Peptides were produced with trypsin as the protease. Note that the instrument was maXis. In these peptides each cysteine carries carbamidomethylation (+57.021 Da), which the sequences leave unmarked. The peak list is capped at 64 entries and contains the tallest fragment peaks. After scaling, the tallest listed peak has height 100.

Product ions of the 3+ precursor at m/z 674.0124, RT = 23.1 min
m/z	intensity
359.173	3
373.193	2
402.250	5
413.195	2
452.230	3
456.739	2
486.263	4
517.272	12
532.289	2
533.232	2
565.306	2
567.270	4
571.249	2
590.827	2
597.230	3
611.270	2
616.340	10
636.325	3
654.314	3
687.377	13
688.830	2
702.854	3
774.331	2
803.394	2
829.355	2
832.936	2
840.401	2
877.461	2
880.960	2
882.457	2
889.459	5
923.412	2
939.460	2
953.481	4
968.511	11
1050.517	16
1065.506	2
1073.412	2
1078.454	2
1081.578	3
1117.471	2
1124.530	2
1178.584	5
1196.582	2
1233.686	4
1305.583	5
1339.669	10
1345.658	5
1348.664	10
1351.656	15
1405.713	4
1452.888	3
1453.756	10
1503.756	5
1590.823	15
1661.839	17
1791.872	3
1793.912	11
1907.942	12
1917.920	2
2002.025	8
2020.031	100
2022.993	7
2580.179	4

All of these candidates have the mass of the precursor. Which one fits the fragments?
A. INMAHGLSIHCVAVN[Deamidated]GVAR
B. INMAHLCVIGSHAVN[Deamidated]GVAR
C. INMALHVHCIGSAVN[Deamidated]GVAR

Answer: B

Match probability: 98%
Matched peaks: b3 at 359.17, int. LCV at 373.19, y4 at 402.25, y5 at 517.27, y11-H2O++ at 532.29, b5 at 567.27, y12++ at 590.83, y6 at 616.34, y7 at 687.38, b13++ at 702.85, b7 at 840.40, b8 at 939.46, y11 at 1081.58, b11-H2O at 1178.58, b11 at 1196.58, y14 at 1453.76, b14 at 1503.76, y15 at 1590.82, y16 at 1661.84, parent at 2020.03